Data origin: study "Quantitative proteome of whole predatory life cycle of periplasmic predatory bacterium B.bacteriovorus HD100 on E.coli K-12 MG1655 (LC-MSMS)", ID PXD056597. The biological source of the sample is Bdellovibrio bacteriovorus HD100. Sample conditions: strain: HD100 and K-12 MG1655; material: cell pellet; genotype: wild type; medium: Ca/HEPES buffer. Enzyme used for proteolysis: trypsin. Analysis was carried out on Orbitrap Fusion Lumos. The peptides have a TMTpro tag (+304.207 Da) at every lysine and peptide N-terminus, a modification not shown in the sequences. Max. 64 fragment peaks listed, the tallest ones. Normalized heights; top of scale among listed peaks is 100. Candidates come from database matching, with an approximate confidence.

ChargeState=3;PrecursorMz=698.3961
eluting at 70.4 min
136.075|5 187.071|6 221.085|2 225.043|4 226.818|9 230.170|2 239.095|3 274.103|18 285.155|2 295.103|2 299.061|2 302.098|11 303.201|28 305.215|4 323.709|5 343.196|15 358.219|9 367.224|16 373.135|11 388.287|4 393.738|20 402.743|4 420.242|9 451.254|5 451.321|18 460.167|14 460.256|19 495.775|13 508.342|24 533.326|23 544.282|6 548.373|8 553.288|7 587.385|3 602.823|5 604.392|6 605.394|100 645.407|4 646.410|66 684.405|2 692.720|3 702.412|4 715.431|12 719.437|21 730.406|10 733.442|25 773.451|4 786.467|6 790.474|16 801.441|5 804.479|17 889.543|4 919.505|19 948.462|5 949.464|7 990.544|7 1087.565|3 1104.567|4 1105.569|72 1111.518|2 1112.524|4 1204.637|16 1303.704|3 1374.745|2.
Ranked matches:
1) DILSADADVVANPGK, almost certain, 99%
Modified residues: only the fixed ones
Molecular formula: C79[13C]14H155N19[15N]4O30
Theoretical neutral mass: 2092.1661 Da
Mass error: +0.2 ppm
Bond coverage: 14 of 14
Species: Bdellovibrio bacteriovorus
Precursor neutral mass: 2092.166 Da
Assignments:
int(AD): 187.071
int(SAD): 274.103
int(VAN): 285.155
int(DAD): 302.098
y3^2: 303.201
whole tag: 305.215
int(ADAD): 373.135
b1: 420.242
y1: 451.321
y2: 508.342
b2: 533.326
y3-H2O: 587.385
y3: 605.394
b3: 646.410
precursor-NH3^3: 692.720
y4-NH3: 702.412
b4-H2O: 715.431
y4: 719.437
b4: 733.442
y5-NH3: 773.451
b5-H2O: 786.467
y5: 790.474
b5: 804.479
y6: 889.543
b6: 919.505
b7: 990.544
b8-H2O: 1087.565
b8: 1105.569
b9: 1204.637
b10: 1303.704
b11: 1374.745